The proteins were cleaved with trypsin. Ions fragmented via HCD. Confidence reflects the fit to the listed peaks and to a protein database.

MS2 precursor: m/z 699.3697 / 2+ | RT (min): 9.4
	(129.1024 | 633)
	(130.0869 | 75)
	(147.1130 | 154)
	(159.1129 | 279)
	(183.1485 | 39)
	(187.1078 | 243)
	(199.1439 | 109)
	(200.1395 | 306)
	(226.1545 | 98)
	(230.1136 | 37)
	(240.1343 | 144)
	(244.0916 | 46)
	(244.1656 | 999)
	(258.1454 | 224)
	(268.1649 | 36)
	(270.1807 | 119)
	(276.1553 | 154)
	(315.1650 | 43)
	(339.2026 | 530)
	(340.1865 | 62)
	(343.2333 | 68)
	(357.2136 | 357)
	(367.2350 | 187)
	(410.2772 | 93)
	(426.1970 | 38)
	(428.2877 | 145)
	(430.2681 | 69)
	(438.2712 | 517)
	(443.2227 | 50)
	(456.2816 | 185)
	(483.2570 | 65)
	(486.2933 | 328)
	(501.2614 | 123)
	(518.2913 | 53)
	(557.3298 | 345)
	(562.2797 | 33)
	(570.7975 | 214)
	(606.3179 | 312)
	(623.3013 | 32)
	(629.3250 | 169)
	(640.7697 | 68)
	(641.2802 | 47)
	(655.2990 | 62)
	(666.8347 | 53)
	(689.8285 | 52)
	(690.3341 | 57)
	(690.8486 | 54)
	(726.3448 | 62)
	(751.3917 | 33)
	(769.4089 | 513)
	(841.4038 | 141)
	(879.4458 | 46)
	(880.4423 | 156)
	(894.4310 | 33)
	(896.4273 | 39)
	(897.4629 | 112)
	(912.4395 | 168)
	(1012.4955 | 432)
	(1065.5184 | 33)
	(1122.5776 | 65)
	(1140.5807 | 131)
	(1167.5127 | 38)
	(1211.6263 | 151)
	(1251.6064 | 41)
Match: SVAKDQPDAPIEK, very strong, 99%
Modified residues: none
Elemental formula: C60H100N16O22
Theoretical neutral mass: 1396.7198 Da
Error: +3.6 ppm
Matched intensity: 59%
Backbone bonds with an ion: 9 of 12
Observed mass: 1396.725 Da
Stretches of unproven order: S1-V2, P7-D8, P10-I11
Peaks accounted for:
y1-H2O	129.1024
y1-NH3	130.0869
y1	147.1130
a2	159.1129
b2	187.1078
internal AK	200.1395
b3-H2O	240.1343
internal DQ	244.0916
b3	258.1454
y2	276.1553
b6++	315.1650
internal PIE	340.1865
internal AKDQ	443.2227
b5-H2O	483.2570
y4	486.2933
b5	501.2614
y5	557.3298
y10-NH3++	562.2797
y10++	570.7975
y11++	606.3179
internal PDAPIE	623.3013
b6	629.3250
precursor-NH3++	690.8486
y7-H2O	751.3917
y7	769.4089
b8	841.4038
y8-NH3	880.4423
b9-H2O	894.4310
y8	897.4629
b9	912.4395
y9	1012.4955
b11	1122.5776
y10	1140.5807
y11	1211.6263